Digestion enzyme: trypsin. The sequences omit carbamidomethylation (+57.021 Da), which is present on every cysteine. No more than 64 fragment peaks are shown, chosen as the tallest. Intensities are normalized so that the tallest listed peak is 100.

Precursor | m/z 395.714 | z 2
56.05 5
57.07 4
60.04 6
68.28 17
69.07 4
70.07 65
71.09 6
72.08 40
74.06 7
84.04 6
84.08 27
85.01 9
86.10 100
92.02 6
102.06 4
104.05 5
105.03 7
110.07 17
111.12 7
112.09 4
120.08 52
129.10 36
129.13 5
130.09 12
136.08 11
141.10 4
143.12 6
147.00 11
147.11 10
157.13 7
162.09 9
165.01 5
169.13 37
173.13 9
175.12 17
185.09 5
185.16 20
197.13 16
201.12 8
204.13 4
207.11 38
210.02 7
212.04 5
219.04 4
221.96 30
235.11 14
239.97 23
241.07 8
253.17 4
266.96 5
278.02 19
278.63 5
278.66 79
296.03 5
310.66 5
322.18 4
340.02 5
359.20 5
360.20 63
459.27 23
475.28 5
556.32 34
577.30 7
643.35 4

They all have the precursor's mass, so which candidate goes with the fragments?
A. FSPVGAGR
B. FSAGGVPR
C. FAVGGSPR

Pick A, FSPVGAGR.

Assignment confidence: 0.95
What each peak is: {"immonium S": 60.04, "immonium P": 70.07, "immonium V": 72.08, "immonium R-NH3": 112.09, "immonium F": 120.08, "internal-PV-CO": 169.13, "y1": 175.12, "internal-SP": 185.09, "internal-PV": 197.13, "a2": 207.11, "b2": 235.11, "y6++": 278.66, "y7++": 322.18, "y4": 360.20, "y5": 459.27, "y6": 556.32, "y7": 643.35}